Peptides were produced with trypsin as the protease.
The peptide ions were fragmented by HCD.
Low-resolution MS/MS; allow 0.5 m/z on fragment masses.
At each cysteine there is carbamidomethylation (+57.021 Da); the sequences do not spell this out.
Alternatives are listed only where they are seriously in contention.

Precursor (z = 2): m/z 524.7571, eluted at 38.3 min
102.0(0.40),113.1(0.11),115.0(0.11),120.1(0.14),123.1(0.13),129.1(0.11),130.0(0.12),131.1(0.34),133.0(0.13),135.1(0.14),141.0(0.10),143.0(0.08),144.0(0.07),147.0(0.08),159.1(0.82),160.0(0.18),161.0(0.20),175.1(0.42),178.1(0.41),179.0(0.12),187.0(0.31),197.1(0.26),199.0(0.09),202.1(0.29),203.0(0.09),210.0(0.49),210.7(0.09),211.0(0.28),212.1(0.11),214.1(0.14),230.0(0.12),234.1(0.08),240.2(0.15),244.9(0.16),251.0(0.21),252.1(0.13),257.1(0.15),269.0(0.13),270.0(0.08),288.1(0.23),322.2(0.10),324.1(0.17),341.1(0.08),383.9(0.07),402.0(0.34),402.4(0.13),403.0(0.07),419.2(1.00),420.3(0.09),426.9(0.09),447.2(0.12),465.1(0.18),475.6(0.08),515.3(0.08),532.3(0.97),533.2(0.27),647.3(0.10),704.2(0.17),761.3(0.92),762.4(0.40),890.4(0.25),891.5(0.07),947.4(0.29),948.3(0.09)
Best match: TGEGGDIPFR, 0.99
Mods: none | Formula: C45H69N13O16 | Calculated mass: 1047.4985 Da | Precursor error: +1.1 ppm | Intensity explained: 52% | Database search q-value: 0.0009 | Specificity: one end was not made by the enzyme
Interpreted peaks:
* 175.1 = y1+
* 322.2 = y2+
* 419.2 = y3+
* 532.3 = y4+
* 647.3 = y5+
* 324.1 = y5++
* 704.2 = y6+
* 761.3 = y7+
* 890.4 = y8+
* 947.4 = y9+
* 159.1 = b2+
* 288.1 = b3+
* 402.0 = b5+
* 141.0 = b2-H2O+
* 131.1 = a2+
* 120.1 = Imm-F
* 420.3 = y3+ isotope
* 533.2 = y4+ isotope
* 762.4 = y7+ isotope
* 891.5 = y8+ isotope
* 948.3 = y9+ isotope